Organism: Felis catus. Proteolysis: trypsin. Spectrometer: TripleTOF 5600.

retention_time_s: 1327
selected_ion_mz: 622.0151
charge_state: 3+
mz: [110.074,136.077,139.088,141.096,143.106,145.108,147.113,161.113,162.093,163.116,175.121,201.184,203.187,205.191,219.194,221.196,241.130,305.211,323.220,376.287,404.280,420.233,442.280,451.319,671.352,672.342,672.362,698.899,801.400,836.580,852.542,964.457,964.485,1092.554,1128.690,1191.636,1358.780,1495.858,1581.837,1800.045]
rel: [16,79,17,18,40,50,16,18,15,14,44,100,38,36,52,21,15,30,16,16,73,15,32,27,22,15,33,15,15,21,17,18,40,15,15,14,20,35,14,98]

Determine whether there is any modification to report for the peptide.
Yes. Modification(s): an iTRAQ 8-plex tag on the N-terminus, an iTRAQ 8-plex tag on K2 and oxidation on M9.

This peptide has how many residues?
It contains 10 residues.

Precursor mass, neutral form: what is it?
M = (m/z − 1.00728) × 3 = 1863.023 Da.

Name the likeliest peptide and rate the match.
#1 [iTRAQ8plex]-VK[iTRAQ8plex]YETELAM[Oxidation]R	probable, 95%

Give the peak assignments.
136.077 immonium Y, 175.121 y1, 305.211 intact tag, 376.287 a1, 404.280 b1, 442.280 y4-CH4SO, 836.580 b2, 1128.690 b4, 1358.780 b6

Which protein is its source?
IF rod domain-containing protein (KRT18, A0ABI8AM73), residues 166 to 175.

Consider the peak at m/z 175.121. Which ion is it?
It is y1 at m/z 175.121: the last residue (R), charge 1+.

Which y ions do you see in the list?
y1.

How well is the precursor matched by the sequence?
Expected m/z 622.0201; deviation -8.1 ppm.